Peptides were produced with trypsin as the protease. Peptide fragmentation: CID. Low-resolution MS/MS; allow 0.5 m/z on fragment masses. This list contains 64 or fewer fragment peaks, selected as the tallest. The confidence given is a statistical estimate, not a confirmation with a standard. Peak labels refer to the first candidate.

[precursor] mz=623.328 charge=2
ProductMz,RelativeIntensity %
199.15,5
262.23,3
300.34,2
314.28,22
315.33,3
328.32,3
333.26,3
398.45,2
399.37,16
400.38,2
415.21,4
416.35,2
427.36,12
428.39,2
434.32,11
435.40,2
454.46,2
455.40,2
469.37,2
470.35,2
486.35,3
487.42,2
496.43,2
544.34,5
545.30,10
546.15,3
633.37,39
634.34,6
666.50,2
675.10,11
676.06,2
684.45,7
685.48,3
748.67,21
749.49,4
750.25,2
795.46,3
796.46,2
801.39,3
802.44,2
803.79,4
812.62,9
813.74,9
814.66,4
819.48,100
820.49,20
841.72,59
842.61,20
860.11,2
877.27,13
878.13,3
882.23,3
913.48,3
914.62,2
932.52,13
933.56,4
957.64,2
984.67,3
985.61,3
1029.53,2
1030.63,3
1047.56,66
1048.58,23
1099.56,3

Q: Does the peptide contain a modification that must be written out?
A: No, none.

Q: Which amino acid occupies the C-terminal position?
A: K, lysine.

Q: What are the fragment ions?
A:
b2: 199.15
y2: 262.23
b3: 314.28
y3: 333.26
a4: 399.37
b4: 427.36
b4 13C: 428.39
y4: 434.32
y4 13C: 435.40
y5-H2O: 544.34
y5-NH3: 545.30
y5-NH3 13C: 546.15
y6: 633.37
y6 13C: 634.34
b6-H2O: 666.50
b6: 684.45
b6 13C: 685.48
b7-NH3: 795.46
y7-H2O: 801.39
b7: 812.62
y7: 819.48
y7 13C: 820.49
b8: 913.48
y8: 932.52
y8 13C: 933.56
b9: 984.67
y9-H2O: 1029.53
y9-NH3: 1030.63
y9: 1047.56
y9 13C: 1048.58
b10: 1099.56

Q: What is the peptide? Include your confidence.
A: VVDIWAQTADK [0.99]

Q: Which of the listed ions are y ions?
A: y2, y3, y4, y6, y7, y8 and y9.